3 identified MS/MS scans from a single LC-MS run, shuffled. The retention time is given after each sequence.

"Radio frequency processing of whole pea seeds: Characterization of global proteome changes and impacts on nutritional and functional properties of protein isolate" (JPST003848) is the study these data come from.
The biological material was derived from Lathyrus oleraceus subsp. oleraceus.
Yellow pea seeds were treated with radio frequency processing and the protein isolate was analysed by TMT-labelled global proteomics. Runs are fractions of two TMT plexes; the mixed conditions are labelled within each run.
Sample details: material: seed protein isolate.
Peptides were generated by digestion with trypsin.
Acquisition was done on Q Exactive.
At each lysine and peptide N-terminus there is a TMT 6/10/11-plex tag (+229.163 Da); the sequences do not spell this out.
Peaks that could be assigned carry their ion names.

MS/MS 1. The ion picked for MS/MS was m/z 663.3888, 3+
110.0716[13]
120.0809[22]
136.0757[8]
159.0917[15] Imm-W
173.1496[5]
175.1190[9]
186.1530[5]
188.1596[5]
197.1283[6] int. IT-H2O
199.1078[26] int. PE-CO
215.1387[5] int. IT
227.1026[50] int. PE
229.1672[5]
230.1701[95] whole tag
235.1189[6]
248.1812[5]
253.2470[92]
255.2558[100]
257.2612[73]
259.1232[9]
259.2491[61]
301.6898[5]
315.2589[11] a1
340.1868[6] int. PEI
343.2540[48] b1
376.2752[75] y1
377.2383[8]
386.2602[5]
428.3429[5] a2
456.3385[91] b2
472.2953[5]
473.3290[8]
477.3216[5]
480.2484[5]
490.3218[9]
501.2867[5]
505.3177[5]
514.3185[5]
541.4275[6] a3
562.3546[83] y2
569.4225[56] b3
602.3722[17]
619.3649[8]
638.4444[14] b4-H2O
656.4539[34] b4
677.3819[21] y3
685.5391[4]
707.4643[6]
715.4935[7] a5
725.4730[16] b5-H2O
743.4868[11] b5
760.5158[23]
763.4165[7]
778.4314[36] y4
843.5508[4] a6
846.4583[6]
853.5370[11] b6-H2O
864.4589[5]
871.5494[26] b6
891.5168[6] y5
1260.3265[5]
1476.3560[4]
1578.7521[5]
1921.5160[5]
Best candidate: LLISSQPEITDWK
Estimated confidence: secure
RT (min): 73.8

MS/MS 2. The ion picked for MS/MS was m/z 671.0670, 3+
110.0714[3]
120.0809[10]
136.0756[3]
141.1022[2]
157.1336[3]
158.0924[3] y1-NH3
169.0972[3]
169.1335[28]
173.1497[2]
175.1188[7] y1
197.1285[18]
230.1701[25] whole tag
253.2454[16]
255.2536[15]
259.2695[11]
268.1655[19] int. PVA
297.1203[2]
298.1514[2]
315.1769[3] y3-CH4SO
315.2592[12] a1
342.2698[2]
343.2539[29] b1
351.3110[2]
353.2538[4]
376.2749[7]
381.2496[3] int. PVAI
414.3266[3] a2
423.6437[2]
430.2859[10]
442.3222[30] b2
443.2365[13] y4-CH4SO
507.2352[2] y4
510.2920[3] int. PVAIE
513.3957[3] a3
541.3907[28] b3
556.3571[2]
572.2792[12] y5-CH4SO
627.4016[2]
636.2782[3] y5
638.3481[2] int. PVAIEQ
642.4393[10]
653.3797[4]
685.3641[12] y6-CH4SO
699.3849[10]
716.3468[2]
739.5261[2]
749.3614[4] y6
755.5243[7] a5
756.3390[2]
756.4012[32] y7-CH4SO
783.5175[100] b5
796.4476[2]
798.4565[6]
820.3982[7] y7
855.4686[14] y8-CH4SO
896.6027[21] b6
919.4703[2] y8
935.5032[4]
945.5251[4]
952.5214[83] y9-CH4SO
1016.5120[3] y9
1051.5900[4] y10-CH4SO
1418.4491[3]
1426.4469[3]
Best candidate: IVVELIVPVAIEQGM[Oxidation]R
Estimated confidence: secure
RT (min): 87.1

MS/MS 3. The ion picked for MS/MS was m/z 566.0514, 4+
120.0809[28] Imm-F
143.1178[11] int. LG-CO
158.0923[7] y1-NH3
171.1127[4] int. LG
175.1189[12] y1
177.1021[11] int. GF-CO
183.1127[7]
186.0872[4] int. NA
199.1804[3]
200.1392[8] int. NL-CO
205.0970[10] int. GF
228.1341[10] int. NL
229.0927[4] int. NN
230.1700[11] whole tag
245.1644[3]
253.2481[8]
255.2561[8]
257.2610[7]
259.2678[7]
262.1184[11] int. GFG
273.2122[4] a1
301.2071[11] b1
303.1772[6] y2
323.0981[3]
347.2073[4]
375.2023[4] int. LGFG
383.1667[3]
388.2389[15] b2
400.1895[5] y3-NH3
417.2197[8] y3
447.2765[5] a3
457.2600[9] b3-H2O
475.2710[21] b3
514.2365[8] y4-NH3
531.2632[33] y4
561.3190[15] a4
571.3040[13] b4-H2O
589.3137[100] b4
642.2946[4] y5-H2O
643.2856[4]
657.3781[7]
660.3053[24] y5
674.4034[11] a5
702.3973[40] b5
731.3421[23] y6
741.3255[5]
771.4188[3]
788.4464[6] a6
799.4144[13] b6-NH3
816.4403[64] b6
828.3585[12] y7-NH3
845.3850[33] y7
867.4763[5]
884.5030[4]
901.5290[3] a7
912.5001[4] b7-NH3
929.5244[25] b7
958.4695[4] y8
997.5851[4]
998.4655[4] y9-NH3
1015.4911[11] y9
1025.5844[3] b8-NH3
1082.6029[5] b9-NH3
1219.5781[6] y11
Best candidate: ASSNLNLLGFGINAENNQR
Estimated confidence: secure
RT (min): 67.3